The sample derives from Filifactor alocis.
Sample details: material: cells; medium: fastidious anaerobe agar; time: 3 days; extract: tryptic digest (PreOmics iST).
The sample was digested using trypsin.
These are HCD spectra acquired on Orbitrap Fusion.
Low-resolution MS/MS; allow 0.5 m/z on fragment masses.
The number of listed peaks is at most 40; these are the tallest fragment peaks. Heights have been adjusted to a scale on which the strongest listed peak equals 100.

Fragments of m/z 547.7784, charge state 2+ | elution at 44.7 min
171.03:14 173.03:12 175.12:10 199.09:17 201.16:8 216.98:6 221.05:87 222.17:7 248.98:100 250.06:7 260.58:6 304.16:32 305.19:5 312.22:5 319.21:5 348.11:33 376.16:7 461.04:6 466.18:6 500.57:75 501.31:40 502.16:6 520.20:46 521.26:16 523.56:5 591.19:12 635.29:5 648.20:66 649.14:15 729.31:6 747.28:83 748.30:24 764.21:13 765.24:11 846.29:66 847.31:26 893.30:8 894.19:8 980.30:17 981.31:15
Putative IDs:
1. TFVVGTADER, 98%
Theoretical neutral mass: 1093.5404 Da; Cleavages seen: 6 of 9; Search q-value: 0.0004; Protein match: Creatinase (HMPREF0389_01538, D6GTU9); Measured neutral mass: 1093.542 Da
Assigned peaks: b2 248.98, a2 221.05, y7 747.28, y8 846.29, y6 648.20, b3 348.11, y2 304.16, y8 iso1 847.31, y7 iso1 748.30, y6 iso1 649.14, y5 591.19, y1 175.12, y7-H2O 729.31